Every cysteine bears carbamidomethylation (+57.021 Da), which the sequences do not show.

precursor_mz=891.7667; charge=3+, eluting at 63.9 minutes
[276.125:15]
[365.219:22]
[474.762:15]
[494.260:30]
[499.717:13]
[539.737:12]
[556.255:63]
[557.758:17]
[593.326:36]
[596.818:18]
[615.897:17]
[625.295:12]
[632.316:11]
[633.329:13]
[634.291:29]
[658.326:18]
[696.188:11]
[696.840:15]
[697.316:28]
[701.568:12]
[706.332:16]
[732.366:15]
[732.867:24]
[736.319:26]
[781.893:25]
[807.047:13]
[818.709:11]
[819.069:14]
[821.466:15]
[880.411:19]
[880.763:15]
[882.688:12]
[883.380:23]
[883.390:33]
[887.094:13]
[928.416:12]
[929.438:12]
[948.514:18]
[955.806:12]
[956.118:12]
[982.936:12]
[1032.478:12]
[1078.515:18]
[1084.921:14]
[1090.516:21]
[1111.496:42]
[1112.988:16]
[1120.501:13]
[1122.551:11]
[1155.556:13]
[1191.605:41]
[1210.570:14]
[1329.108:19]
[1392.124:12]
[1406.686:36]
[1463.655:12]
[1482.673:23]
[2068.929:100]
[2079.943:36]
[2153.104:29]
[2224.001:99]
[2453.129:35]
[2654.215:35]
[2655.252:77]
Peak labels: y3 at 365.22, y4 at 494.26, y5 at 593.33, y8 at 948.51, y8^2 at 474.76, y10 at 1191.61, y13 at 1406.69, y14^2 at 732.37, y15^2 at 781.89, b6^2 at 276.13, b8 at 736.32, b9 at 883.39, b11 at 1111.50, b11^2 at 556.26, b12 at 1210.57, b13^2 at 634.29, b15^2 at 706.33, b16 at 1482.67, b22^2 at 1090.52, b13-H2O^2 at 625.30, b15-H2O^2 at 697.32, b20-NH3^2 at 982.94, b21-NH3^2 at 1032.48, y14^2 13C at 732.87
Proposed peptides:
  MHGGAPANFLDVGGSANEQQVVEAFK | high, 90%
Monoisotopic mass: 2672.2653 Da
Precursor error: +4.8 ppm
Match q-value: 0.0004
Organism: Chlamydomonas reinhardtii
Measured neutral mass: 2672.278 Da
Order not shown by the fragments: M1-P6, A7-N8, L10-D11, G14-S15, N17-E18, Q19-V21, A24-K26

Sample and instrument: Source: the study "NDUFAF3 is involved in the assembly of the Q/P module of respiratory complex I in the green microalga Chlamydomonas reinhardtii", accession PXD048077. The material is from Chlamydomonas reinhardtii. Conditions of this sample: material: purified mitochondria; extract: immunoprecipitation eluate. For digestion, trypsin was used. Which instrument? Q Exactive.